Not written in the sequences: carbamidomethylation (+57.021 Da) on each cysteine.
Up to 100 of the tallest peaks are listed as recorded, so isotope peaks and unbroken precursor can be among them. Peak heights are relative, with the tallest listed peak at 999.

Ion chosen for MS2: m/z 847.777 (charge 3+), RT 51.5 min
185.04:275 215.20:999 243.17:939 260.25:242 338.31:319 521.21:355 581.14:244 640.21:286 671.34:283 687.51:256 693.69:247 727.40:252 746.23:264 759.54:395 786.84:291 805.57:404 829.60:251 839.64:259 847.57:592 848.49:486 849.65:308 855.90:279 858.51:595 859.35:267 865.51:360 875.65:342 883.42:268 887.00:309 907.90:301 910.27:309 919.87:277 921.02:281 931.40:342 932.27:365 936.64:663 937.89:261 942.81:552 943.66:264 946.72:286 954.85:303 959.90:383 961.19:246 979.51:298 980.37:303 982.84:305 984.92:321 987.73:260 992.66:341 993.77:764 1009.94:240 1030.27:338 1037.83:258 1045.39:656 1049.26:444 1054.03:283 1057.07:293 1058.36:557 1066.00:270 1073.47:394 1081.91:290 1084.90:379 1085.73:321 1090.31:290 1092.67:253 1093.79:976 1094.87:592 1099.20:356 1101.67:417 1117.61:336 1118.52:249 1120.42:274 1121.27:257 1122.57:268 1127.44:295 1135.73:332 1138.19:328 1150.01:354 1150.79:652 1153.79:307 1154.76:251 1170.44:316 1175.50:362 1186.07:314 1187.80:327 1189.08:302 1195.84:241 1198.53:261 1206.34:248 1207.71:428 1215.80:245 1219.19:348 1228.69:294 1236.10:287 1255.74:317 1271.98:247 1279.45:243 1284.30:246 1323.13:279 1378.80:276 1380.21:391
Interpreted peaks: 260.25 is y2 +LK, 521.21 is y4 +FN, 865.51 is y7 +CAL, 936.64 is y8 +A, 1207.71 is y11 +SAI, 640.21 is y12++ +A, 786.84 is y15++ +HGV, 993.77 is y20++, 1058.36 is y21++ +E, 1093.79 is y22++ +A, 1150.01 is y23++ +I, 243.17 is b2 +EI, 954.85 is b20++, 1084.90 is b22++ +LF, 687.51 is y6-H2O, 215.20 is a2
Best hit: EIIAETGAGQHGVASAIACALFNLK - almost certain
Mods: only the fixed ones
Bonds covered: 13 of 24
Source protein: Tryptophan synthase beta chain (trpB, Q44685)
Protein positions: 104-128
Order not fixed by the main ion series: E1-I2, T6-Q10, H11-V13, S15-I17, C19-A20, L24-K25

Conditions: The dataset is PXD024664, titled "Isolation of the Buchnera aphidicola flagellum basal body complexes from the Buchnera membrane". The analysed material came from Buchnera aphidicola str. APS (Acyrthosiphon pisum). The sample: strain: APS (symbiont of Acyrthosiphon pisum); material: Buchnera cells isolated from pea aphids; host: Acyrthosiphon pisum line LSR1, 4th instar. Proteins were subjected to digestion with trypsin. The instrument in this experiment was Orbitrap Fusion. Fragment m/z values are accurate only to about 0.5.